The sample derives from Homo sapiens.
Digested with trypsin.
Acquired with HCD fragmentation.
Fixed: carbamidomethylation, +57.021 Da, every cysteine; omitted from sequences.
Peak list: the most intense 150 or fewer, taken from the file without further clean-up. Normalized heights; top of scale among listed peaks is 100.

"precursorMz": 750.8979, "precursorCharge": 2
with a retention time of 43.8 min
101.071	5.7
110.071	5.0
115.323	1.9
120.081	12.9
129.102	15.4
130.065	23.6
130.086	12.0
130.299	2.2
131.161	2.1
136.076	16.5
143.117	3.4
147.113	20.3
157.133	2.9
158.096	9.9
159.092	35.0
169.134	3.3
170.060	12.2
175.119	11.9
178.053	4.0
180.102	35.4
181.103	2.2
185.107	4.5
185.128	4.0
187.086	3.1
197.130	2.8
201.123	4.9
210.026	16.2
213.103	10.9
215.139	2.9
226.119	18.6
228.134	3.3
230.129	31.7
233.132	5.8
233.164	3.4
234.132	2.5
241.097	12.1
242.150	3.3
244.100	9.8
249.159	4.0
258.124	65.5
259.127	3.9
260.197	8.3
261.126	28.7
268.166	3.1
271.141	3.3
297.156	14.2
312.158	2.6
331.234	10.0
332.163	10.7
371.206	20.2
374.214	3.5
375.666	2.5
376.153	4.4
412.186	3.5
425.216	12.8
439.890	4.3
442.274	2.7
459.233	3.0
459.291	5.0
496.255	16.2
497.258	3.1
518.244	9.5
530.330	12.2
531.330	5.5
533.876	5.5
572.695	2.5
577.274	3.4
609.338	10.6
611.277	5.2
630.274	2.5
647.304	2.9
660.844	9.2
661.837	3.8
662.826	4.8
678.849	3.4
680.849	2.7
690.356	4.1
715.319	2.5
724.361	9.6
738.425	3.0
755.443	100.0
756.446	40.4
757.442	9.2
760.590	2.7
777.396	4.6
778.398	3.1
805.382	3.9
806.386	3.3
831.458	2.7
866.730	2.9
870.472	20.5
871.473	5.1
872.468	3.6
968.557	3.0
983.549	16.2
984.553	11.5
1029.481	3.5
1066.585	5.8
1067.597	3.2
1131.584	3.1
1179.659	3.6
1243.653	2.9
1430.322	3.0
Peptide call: WALM[Oxidation]IDPQAQALK (99%)
Modifications: oxidation on M4 | Formula: C68H109N17O19S | Error: +0.4 ppm | Matched intensity: 64% | Bonds covered: 10 of 12 | Source protein: Dynein axonemal heavy chain 2 (DNAH2, Q9P225) | Location: 3391-3403 | Protein's organism: Homo sapiens | Neutral mass: 1499.781 Da | Residues whose order the peaks leave open: W1-A2, P7-Q8
Identified fragments: 147.113 = y1 | 260.197 = y2 | 331.234 = y3 | 459.291 = y4 | 530.330 = y5 | 755.443 = y7 | 870.472 = y8 | 983.549 = y9 | 1243.653 = y11 | 258.124 = b2 | 371.206 = b3 | 518.244 = b4 | 129.102 = y1-H2O | 130.086 = y1-NH3 | 442.274 = y4-NH3 | 738.425 = y7-NH3 | 1066.585 = y10-CH4SO | 230.129 = a2 | 157.133 = internal-AL-CO | 185.128 = internal-AL | 226.119 = internal-PQ | 233.132 = internal-LM[Oxidation]-CO | 261.126 = internal-LM[Oxidation] | 271.141 = internal-AQA | 297.156 = internal-PQA | 332.163 = internal-ALM[Oxidation] | 374.214 = internal-LM[Oxidation]I | 376.153 = internal-M[Oxidation]ID | 412.186 = internal-DPQA | 425.216 = internal-PQAQ | 496.255 = internal-PQAQA | 609.338 = internal-PQAQAL | 101.071 = imm. Q | 159.092 = imm. W | 259.127 = b2 isotope | 497.258 = internal-PQAQA isotope | 531.330 = y5 isotope | 756.446 = y7 isotope | 757.442 = y7 2nd isotope | 871.473 = y8 isotope | 984.553 = y9 isotope | 1067.597 = y10-CH4SO isotope